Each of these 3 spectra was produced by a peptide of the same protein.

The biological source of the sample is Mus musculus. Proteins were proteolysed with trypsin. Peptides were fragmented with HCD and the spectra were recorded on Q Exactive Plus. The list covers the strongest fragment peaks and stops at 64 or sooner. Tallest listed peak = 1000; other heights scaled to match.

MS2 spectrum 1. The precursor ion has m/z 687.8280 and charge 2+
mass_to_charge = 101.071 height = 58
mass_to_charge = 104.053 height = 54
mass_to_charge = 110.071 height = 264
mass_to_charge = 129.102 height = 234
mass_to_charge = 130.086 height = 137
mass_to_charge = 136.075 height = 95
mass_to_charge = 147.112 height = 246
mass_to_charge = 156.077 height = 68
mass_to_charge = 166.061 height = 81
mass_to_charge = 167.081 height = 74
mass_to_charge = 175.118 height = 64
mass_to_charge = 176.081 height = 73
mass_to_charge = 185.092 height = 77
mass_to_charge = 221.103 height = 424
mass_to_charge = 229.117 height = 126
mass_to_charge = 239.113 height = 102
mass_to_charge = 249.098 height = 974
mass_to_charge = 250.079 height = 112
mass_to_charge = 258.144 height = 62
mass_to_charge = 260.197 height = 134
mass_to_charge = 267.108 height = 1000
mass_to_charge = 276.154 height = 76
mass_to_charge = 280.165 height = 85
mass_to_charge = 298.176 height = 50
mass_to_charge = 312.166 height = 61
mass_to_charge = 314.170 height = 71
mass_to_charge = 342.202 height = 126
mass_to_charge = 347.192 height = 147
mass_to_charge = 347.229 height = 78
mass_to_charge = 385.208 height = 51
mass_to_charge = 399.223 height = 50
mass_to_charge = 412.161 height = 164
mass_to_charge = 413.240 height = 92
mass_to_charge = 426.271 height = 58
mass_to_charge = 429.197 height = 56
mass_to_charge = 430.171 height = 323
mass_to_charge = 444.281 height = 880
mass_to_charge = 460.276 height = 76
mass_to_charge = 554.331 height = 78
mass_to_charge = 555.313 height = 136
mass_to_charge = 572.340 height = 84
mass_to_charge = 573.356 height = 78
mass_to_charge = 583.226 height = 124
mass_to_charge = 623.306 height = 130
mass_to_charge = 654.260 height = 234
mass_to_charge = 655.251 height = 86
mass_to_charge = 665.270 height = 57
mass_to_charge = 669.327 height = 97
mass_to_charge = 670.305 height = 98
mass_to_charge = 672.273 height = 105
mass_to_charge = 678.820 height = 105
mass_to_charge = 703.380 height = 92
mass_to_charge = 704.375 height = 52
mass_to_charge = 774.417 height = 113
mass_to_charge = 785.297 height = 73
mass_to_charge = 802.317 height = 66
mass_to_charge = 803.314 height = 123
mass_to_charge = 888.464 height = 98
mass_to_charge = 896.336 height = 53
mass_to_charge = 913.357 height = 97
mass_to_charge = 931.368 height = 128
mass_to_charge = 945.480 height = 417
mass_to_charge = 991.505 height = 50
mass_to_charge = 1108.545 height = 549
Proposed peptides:
* EHYGNAMQPSIK [0.99]
Explained peaks: 101.071 imm(Q); 104.053 imm(M); 110.071 imm(H); 129.102 y1-H2O; 130.086 y1-NH3; 136.075 imm(Y); 147.112 y1; 167.081 int(PS-H2O); 185.092 int(PS); 239.113 a2; 249.098 b2-H2O; 260.197 y2; 267.108 b2; 280.165 int(PSI-H2O); 298.176 int(PSI); 347.229 y3; 412.161 b3-H2O; 426.271 y4-H2O; 430.171 b3; 444.281 y4; 554.331 y5-H2O; 555.313 y5-NH3; 572.340 y5; 583.226 b5-H2O; 623.306 y11(2+); 654.260 b6-H2O; 655.251 b6-NH3; 672.273 b6; 678.820 precursor-H2O(2+); 703.380 y6; 774.417 y7; 785.297 b7-H2O; 803.314 b7; 888.464 y8; 913.357 b8-H2O; 931.368 b8; 945.480 y9; 1108.545 y10

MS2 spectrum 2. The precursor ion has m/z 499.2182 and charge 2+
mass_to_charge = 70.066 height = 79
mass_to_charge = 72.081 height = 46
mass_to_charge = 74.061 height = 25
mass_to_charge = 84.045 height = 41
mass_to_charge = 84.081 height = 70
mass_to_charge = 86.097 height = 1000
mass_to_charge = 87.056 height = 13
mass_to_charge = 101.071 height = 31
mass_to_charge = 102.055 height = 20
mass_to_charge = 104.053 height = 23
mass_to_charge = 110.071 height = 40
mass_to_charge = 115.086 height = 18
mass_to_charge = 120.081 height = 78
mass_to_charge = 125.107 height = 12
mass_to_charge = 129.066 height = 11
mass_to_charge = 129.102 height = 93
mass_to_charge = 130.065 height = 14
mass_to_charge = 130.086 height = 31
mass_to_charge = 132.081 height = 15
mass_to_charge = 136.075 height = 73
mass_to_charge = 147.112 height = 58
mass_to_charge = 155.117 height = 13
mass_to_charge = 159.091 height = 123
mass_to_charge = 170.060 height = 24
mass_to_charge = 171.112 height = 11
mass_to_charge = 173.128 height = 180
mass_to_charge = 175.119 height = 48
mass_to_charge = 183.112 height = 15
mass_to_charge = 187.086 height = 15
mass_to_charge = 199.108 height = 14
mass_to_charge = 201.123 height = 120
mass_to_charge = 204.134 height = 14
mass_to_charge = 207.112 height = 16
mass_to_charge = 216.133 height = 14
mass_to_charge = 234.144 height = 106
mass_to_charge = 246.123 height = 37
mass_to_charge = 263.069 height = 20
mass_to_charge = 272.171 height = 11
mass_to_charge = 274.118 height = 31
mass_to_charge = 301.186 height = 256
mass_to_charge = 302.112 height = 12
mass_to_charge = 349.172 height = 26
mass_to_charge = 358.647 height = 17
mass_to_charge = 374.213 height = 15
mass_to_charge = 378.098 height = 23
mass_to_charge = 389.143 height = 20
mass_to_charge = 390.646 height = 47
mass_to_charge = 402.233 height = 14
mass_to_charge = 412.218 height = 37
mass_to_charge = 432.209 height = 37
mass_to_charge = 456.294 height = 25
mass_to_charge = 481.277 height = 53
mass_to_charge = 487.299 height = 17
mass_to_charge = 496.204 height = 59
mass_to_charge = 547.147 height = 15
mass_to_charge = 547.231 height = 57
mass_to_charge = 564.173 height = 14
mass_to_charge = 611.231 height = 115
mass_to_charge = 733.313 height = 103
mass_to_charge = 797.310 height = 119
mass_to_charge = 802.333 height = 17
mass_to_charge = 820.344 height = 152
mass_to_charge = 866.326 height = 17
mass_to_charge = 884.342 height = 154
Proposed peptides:
* ISWDM(ox)DSK [0.99]
Explained peaks: 84.081 imm(K-NH3); 86.097 imm(L/I); 104.053 imm(M); 129.102 y1-H2O; 130.086 y1-NH3; 147.112 y1; 159.091 imm(W); 173.128 a2; 183.112 b2-H2O; 201.123 b2; 216.133 y2-H2O; 234.144 y2; 246.123 int(SW-CO); 263.069 int(DM(ox)); 274.118 int(SW); 302.112 int(WD); 349.172 y3; 378.098 int(DM(ox)D); 389.143 int(SWD); 390.646 y6-NH3(2+); 432.209 y4-CH4SO; 496.204 y4; 547.231 y5-CH4SO; 564.173 int(WDM(ox)D); 611.231 y5; 733.313 y6-CH4SO; 797.310 y6; 820.344 y7-CH4SO; 866.326 y7-H2O; 884.342 y7

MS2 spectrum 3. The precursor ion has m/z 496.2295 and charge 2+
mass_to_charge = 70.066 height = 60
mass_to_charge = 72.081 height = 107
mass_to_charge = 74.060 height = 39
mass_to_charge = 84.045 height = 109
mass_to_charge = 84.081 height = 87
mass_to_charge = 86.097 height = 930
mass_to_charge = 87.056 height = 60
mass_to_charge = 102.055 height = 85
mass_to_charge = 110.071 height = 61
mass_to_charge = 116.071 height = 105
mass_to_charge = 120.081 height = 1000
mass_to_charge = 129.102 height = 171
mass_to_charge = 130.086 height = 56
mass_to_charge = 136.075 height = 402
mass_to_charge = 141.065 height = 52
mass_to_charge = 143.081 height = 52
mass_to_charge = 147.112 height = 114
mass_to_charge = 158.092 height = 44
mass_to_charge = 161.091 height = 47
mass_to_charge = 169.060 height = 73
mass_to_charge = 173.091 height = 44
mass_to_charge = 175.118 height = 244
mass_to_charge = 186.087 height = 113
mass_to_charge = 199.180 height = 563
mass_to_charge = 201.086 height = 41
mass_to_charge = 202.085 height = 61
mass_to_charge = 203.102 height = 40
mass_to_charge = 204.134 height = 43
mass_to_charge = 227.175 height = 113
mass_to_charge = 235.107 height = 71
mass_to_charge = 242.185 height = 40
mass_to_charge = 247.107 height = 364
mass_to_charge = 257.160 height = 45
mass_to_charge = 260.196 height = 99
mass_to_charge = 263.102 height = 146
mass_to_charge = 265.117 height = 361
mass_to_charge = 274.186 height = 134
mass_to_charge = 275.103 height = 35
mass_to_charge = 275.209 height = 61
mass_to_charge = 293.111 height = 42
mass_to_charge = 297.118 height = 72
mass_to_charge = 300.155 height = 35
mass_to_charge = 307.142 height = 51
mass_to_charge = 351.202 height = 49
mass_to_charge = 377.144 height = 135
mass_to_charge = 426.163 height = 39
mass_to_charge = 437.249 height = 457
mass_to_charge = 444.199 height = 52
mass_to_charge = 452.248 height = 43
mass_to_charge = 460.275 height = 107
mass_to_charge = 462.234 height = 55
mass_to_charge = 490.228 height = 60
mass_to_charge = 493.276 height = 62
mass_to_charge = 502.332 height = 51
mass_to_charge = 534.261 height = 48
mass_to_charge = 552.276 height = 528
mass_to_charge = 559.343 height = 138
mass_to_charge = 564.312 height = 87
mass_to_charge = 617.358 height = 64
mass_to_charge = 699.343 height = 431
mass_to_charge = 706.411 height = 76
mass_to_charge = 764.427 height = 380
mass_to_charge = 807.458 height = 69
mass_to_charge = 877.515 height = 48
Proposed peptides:
* EYFDYVR [0.99]
Explained peaks: 72.081 imm(V); 84.045 imm(E-H2O); 102.055 a1; 120.081 imm(F); 136.075 imm(Y); 158.092 y1-NH3; 175.118 y1; 235.107 int(FD-CO); 257.160 y2-NH3; 263.102 int(FD); 265.117 a2; 274.186 y2; 275.103 b2-H2O; 293.111 b2; 426.163 int(YFD); 437.249 y3; 534.261 y4-H2O; 552.276 y4; 699.343 y5
Likely co-fragmented peptide: ANTFVAELK, charge 2, m/z 496.77; its peaks: 147.112 y1; 186.087 b2; 260.196 y2; 460.275 y4; 559.343 y5; 706.411 y6; 807.458 y7

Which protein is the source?
Phytanoyl-CoA hydroxylase-interacting protein-like (Phyhipl, Q8BGT8).

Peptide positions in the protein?
ISWDMDSK (67-74), EYFDYVR (192-198), EHYGNAMQPSIK (199-210).

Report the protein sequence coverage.
That is 27 of 375 residues, so 7%.